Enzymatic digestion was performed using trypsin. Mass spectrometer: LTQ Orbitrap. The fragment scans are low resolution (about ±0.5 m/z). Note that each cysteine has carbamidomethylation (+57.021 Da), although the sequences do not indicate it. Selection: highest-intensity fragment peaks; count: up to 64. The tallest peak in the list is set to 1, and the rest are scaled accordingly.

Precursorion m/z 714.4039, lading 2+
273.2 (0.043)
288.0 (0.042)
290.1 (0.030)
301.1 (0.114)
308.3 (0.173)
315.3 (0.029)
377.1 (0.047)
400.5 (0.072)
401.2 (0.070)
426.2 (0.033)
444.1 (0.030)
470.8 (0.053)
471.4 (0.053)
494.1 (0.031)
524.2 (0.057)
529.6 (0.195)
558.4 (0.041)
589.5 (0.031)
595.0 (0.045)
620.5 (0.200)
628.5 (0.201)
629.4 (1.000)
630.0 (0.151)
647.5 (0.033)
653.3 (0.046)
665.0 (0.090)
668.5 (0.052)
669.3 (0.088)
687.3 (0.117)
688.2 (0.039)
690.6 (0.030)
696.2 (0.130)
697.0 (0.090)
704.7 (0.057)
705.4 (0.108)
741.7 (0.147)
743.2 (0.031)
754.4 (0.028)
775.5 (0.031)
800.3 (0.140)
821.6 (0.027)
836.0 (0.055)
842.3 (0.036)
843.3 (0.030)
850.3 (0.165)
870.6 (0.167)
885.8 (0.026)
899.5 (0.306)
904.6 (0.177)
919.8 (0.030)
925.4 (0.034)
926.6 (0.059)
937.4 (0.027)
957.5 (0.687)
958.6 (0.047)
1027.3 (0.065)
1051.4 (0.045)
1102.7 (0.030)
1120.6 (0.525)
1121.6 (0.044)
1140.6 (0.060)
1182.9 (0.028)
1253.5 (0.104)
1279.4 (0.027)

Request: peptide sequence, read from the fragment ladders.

The precursor appears at m/z 714.4039 with charge 2+; its neutral mass is 1426.793 Da.

y series, read from the C-terminus, beginning at water plus a proton (19.018):
y2 288.0: +269.0 = possibly L/I + R (order not shown)
y3 401.2: +113.2 = L/I
y4 529.6: +128.4 = K/Q
y5 628.5: +98.9 = V
y6 741.7: +113.2 = L/I
y7 870.6: +128.9 = E
y8 957.5: +86.9 = S
y9 1120.6: +163.1 = Y
End of the y ladder to MH+: 307.2 = possibly C(+57.02) + F, or C(+57.02) + M(+15.99) (order not shown)

Reading the b ions from the N-terminus, with a proton (1.007) as the start:
b ion 308.3: +307.3 = possibly C(+57.02) + F, or C(+57.02) + M(+15.99) (order not shown)
b ion 471.4: +163.1 = Y
b ion 558.4: +87.0 = S
b ion 687.3: +128.9 = E
b ion 800.3: +113.0 = L/I
b ion 899.5: +99.2 = V
b ion 1140.6: +241.1 = possibly K/Q + L/I (order not shown)
b ion 1253.5: +112.9 = L/I
From the last b ion to the whole peptide (MH+ - H2O): 156.3 = R

Combined: (307.3 Da)YSELV(K/Q)LLR. These steps give only the mass of each gap. L is written for L/I.

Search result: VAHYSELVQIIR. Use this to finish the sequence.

307.3: VAH, 307.164 by calculation
Calculated mass 1426.793 Da; observed 1426.793 Da.

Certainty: 0.99
Marked peaks: y2 (288.0), b3-H2O (290.1), b3 (308.3), y3 (401.2), b4 (471.4), y4 (529.6), b5 (558.4), y10-H2O++ (620.5), y5 (628.5), y10++ (629.4), y11++ (665.0), b6-H2O (669.3), b6 (687.3), b6 iso1 (688.2), parent-H2O++ (705.4), y6 (741.7), b7 (800.3), y7 (870.6), b8 (899.5), y8 (957.5), y8 iso1 (958.6), y9-H2O (1102.7), y9 (1120.6), y9 iso1 (1121.6), b10 (1140.6), b11 (1253.5)